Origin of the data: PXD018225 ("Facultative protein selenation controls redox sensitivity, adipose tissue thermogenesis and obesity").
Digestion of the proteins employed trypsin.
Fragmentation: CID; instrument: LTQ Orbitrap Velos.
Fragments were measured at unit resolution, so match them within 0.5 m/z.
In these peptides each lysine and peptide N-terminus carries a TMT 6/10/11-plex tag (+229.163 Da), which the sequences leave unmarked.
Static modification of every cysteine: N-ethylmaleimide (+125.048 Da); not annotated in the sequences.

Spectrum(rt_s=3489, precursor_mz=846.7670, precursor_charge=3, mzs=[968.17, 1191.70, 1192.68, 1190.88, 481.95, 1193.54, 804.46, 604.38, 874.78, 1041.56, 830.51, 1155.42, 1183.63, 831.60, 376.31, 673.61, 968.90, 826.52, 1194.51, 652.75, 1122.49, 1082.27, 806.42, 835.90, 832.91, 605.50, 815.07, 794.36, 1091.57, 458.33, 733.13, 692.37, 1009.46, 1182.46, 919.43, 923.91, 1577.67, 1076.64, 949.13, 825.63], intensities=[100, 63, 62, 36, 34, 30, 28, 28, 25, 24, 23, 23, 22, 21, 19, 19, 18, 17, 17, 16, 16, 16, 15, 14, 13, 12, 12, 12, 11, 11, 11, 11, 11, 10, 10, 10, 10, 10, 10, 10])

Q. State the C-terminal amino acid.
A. Lysine, i.e. K.

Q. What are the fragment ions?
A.
  376.31 y1 +K
  604.38 y3 +VE
  806.42 y5 +SD
  481.95 y6^2+ +R
  1191.70 y8 +ND
  673.61 y10^2+ +GP
  874.78 y14^2+
  923.91 y15^2+ +V
  458.33 b1 +C
  692.37 b3 +FS
  1009.46 b6 +VSM
  1122.49 b7 +L
  968.17 b15^2+
  1082.27 b17^2+ +VE
  605.50 y3 isotope

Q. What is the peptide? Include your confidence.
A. CFSVSMLAGPNDRSDVEK (confidence 99%)

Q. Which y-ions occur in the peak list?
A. y1, y3, y5, y6, y8, y10, y14 and y15.

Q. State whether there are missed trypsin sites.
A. 1, after R13.

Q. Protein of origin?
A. Ubiquitin recognition factor in ER-associated degradation protein 1 (Ufd1, P70362), residues 25 to 42.

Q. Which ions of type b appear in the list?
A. b1, b3, b6, b7, b15 and b17.